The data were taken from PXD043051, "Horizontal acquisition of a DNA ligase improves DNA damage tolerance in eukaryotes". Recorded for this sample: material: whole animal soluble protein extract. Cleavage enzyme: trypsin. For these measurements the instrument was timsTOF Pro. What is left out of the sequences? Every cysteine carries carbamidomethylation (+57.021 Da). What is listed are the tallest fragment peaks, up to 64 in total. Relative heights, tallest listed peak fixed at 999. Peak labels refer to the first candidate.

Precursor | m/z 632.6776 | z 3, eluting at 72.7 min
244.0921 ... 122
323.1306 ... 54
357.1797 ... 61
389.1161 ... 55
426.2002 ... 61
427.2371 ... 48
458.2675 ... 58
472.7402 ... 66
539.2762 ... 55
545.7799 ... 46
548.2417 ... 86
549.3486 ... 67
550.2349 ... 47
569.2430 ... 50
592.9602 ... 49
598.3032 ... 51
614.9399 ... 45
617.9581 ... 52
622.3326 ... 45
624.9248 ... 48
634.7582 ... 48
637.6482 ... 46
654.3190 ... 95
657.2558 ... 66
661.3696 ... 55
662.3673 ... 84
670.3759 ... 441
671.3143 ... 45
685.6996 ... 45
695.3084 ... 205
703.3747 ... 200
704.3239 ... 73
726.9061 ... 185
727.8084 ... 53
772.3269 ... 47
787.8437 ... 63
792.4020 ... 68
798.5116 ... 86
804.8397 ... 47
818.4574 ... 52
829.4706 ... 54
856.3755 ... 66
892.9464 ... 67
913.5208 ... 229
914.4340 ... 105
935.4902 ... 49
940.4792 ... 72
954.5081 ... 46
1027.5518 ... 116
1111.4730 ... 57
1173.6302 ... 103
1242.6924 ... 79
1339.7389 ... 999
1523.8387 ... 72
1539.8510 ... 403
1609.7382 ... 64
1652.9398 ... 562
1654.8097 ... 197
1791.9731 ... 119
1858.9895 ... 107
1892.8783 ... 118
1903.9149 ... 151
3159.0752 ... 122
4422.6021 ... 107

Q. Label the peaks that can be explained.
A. {"y5": 703.37, "y7 +PL": 913.52, "y8 +N": 1027.55, "y10 +SK": 1242.69, "y11 +P": 1339.74, "y11^2": 670.38, "y12^2 +I": 726.91, "y13 +S": 1539.85, "y14 +I": 1652.94, "b2 +NE": 244.09, "b3 +I": 357.18, "y11-H2O^2": 661.37, "y14-NH3^2": 818.46, "b4-H2O": 426.20, "b5-H2O": 539.28}

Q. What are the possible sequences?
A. NEISIPSKNPLEQWLK (prob. 99%)

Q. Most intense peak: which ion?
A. What appears at m/z 1339.7389 is y11, namely the last 11 residues (PSKNPLEQWLK), charge 1+.

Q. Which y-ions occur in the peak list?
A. y5, y7, y8, y10, y11, y12, y13 and y14.

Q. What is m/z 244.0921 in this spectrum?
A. m/z: 244.0921 | Ion: b2 | Description: the first 2 residues (NE), charge 1+

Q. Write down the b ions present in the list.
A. b2 and b3.